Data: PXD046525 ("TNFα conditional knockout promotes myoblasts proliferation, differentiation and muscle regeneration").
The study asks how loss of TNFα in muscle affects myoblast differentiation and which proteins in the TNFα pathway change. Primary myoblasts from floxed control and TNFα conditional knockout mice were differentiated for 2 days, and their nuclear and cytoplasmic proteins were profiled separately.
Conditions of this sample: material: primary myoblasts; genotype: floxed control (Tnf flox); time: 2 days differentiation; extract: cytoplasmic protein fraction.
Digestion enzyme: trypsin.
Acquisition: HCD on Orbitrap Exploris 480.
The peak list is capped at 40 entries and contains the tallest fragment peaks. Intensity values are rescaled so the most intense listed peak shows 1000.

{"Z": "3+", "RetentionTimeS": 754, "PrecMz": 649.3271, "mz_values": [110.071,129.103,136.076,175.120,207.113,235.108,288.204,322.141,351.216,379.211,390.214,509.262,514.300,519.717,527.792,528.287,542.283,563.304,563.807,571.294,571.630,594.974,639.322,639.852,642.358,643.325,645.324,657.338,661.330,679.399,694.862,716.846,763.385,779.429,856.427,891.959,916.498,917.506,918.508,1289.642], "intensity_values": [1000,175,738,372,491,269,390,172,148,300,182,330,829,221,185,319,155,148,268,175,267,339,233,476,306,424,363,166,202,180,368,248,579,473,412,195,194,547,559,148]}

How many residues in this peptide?
It has 17 residues.

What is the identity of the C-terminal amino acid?
The residue is arginine (R).

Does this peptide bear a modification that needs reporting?
No, none to report.

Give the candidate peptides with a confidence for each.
{"YASVHVHTNASHQPELR": "99%"}

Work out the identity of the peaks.
immonium H at 110.071 | y4+ at 514.300 | immonium Y at 136.076 | y13++ at 763.385 | a2+ at 207.113 | y6+ at 779.429 | prec-H2O+++ at 643.325 | y15++ at 856.427 | y2+ at 288.204 | y1+ at 175.120 | y12++ at 694.862 | y11++ at 645.324 | y16+++ at 594.974 | y5+ at 642.358 | b2+ at 235.108 | y15+++ isotope at 571.630 | b13++ at 716.846 | b6-H2O+ at 639.322 | y16++ at 891.959 | y6++ at 390.214 | y15+++ at 571.294 | b3+ at 322.141 | b6+ at 657.338 | y14+++ at 542.283 | y11+ at 1289.642